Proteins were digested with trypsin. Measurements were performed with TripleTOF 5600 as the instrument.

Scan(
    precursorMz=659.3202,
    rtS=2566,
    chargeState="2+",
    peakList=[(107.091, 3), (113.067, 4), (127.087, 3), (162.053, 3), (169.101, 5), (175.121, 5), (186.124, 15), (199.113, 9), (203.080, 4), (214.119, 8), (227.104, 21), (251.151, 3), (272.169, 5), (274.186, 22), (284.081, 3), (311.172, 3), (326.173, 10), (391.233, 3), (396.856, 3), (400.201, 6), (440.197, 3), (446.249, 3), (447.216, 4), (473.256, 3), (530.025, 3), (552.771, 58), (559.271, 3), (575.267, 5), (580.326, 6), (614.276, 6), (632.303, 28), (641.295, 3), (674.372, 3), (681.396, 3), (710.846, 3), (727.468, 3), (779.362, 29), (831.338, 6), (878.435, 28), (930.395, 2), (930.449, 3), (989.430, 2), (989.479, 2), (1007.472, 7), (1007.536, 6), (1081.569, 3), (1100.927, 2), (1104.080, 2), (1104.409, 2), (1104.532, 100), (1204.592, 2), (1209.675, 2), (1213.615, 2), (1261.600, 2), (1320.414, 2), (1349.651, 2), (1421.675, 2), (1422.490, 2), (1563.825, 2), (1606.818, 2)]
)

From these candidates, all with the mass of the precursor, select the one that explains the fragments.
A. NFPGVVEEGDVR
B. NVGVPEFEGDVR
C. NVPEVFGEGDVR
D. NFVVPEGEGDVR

Answer: C

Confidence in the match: 90%
Labelled peaks:
  175.121 y1 +R
  274.186 y2 +V
  575.267 y5 +EGD
  632.303 y6 +G
  779.362 y7 +F
  878.435 y8 +V
  1007.472 y9 +E
  1104.532 y10 +P
  552.771 y10(2+)
  214.119 b2 +NV
  311.172 b3 +P
  989.479 y9-H2O
  186.124 a2
  227.104 int PE
  326.173 int VPE